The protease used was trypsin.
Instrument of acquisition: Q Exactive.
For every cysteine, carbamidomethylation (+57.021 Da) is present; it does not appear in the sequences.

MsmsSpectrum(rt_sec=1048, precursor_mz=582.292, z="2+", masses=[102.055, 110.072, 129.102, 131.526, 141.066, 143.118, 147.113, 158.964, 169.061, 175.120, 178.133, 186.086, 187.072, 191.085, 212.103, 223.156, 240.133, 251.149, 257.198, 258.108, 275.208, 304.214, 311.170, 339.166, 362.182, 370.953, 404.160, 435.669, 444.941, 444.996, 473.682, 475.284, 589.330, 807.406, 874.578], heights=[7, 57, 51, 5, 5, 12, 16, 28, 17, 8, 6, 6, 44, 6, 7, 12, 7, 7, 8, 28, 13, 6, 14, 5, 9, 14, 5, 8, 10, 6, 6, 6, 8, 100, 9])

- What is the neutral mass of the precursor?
  Subtract 1.00728 from the m/z and multiply the result by 2: 1162.569 Da.

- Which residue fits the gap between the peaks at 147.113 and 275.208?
  A gap of 128.095 fits lysine (K), residue mass 128.095.

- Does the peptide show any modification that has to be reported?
  Negative.

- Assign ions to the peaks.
  147.113,y1 +K
275.208,y2 +K
475.284,y4 +AE
589.330,y5 +N
807.406,y7 +SM
187.072,b2 +EG
258.108,b3 +A
129.102,y1-H2O
257.198,y2-H2O
169.061,b2-H2O
339.166,b4-H2O
102.055,a1
186.086,NA internal
404.160,SMNA internal

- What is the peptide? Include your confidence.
  EGAVSMNAEKK, 99%